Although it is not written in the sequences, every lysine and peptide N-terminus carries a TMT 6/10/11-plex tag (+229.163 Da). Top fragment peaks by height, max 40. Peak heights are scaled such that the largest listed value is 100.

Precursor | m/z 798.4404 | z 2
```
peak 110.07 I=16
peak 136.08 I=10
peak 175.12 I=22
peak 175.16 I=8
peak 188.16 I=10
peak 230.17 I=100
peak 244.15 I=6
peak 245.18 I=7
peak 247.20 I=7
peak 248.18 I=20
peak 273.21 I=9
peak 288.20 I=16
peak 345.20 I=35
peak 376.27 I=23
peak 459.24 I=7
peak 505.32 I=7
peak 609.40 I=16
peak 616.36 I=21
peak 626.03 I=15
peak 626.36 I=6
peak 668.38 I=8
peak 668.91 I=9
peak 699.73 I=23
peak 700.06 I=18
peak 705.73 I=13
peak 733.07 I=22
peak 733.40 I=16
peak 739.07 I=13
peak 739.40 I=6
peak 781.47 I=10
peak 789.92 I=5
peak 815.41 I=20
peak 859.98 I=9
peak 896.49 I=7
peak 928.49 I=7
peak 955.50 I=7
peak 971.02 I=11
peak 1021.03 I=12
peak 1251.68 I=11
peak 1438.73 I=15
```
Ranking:
- N[+0.9840]NIQDIYEK (prob. 99%)
Formula: C65[13C]8H116N14[15N]2O23; Precursor error: +3.4 ppm; Intensity explained: 41%; Bonds covered: 7 of 8; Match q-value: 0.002; Source protein: Zinc finger protein, putative (PF3D7_0818100, Q8IB16); Precursor neutral mass: 1594.866 Da; Residues the ladder does not order: I3-Q4
Identified fragments:
136.08: imm(Y)
230.17: cleaved tag
345.20: b1
376.27: y1
459.24: b2
505.32: y2
668.38: y3
781.47: y4
789.92: precursor-NH3(2+)
815.41: b5
896.49: y5
928.49: b6
1251.68: y8

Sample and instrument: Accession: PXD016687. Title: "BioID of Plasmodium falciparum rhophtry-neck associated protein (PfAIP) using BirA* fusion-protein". Sample from Plasmodium falciparum. The study characterises the rhoptry protein ARO and its interacting protein AIP in Plasmodium falciparum and their role in red blood cell invasion. Proximity biotinylation (DiQ-BioID) was used: parasites expressing PfAIP-2xFKBP-GFP and a mCherry-FRB-BirA* ligase were split into rapalog-treated and untreated cultures, biotinylated proteins were enriched and compared by TMT labelling. Recorded for this sample: material: schizont-infected erythrocytes; genotype: PfAIP-2xFKBP-GFP with mCherry-FRB-BirA* ligase; extract: streptavidin enrichment of biotinylated proteins; method: TMT labelling, nanoLC-MS/MS Q Exactive Plus, positive DDA; mixed samples: rapalog-treated and untreated. Enzymatic digestion was performed using trypsin.